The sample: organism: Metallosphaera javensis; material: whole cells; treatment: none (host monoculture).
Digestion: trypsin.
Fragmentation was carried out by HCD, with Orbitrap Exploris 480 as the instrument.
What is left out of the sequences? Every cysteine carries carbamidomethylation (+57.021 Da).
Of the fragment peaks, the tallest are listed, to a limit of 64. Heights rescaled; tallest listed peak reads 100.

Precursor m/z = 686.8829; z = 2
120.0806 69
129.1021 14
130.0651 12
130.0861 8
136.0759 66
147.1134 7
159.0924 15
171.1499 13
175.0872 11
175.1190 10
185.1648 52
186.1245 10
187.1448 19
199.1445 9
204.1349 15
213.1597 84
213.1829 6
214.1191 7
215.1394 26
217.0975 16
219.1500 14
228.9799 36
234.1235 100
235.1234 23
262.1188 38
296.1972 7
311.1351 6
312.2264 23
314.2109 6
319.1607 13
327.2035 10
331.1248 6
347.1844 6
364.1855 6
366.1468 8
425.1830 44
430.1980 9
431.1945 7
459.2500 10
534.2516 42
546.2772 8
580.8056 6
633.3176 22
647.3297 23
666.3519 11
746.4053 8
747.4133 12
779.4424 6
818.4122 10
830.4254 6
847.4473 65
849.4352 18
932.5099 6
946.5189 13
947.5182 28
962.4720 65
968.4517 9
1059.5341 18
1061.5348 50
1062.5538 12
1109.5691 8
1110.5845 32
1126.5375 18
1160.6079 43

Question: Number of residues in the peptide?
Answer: 12 residues long.

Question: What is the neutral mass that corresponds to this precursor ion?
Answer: Multiplying (m/z − 1.00728) by 2 gives a neutral mass of 1371.751 Da.

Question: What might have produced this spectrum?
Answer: LVVVDSITSHFR
Reliability: 0.99

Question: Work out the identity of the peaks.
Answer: immonium F (120.0806) | y1 (175.1190) | a2 (185.1648) | b2 (213.1597) | b3 (312.2264) | y3 (459.2500) | y4 (546.2772) | y10(2+) (580.8056) | y5 (647.3297) | y7-17 (830.4254) | y7 (847.4473) | y8 (962.4720) | y9 (1061.5348) | y10 (1160.6079)

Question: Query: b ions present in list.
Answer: b2 and b3.

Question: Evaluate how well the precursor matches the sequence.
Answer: The computed m/z is 686.8828; the error is therefore +0.1 ppm.

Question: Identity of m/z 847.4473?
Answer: The ion y7 accounts for m/z 847.4473: the last 7 residues (SITSHFR), charge 1+.

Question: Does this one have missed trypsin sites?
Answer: None present.